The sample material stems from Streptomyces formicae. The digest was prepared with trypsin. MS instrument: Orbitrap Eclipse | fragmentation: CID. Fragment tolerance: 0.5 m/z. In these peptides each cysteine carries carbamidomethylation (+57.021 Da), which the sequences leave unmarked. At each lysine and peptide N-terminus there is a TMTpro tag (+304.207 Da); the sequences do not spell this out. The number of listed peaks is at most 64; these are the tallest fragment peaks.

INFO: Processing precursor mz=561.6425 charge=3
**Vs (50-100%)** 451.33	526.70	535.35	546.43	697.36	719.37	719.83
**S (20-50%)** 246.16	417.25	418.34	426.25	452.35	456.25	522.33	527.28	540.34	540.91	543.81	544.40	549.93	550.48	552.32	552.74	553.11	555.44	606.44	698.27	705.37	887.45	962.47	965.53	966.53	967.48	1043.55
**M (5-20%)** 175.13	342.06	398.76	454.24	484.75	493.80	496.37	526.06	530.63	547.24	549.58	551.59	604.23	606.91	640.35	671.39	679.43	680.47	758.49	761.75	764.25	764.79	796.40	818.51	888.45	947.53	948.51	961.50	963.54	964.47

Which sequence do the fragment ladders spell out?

From precursor m/z 561.6425 and charge 3+, the neutral mass comes to 1681.906 Da.

y ladder as read from the C-terminus, with water plus a proton (19.018) as the base:
y1 175.13: +156.11 = R
y 456.25: +281.12 = a gap that this step does not resolve
y 527.28: +71.03 = A
y 640.35: +113.07 = L/I
y 697.36: +57.01 = G
y 796.40: +99.04 = V
The last y ion falls 886.51 short of MH+, which corresponds to a gap that this step does not resolve

Start at 1.007 (a proton) and follow the b series from the N-terminus:
b1 418.34: +417.33 = L/I with the terminal +304.21
b2 546.43: +128.09 = Q
b4 758.49: +212.06 = maybe D + P, or L/I + V; order not shown
b5 887.45: +128.96 = E
b 1043.55: +156.10 = maybe R, or G + V; order not shown

Partial sequence: LQ[gap 212.06]EVGLA[gap 281.12]R. Read L as L or I.

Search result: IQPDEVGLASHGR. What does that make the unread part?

Gap 212.06 -> PD (212.080)
Gap 281.12 -> SHG (281.112)
Calculated mass 1681.907 Da; observed 1681.906 Da.

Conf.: very high, 99%
Matched peaks:
| m/z | ion |
|---|---|
| 175.13 | y1 |
| 398.76 | y8++ |
| 418.34 | b1 |
| 456.25 | y4 |
| 484.75 | b6-H2O++ |
| 493.80 | b6++ |
| 522.33 | b7++ |
| 527.28 | y5 |
| 546.43 | b2 |
| 547.24 | b2 isotope |
| 640.35 | y6 |
| 697.36 | y7 |
| 698.27 | y7 isotope |
| 758.49 | b4 |
| 796.40 | y8 |
| 887.45 | b5 |
| 888.45 | b5 isotope |
| 1043.55 | b7 |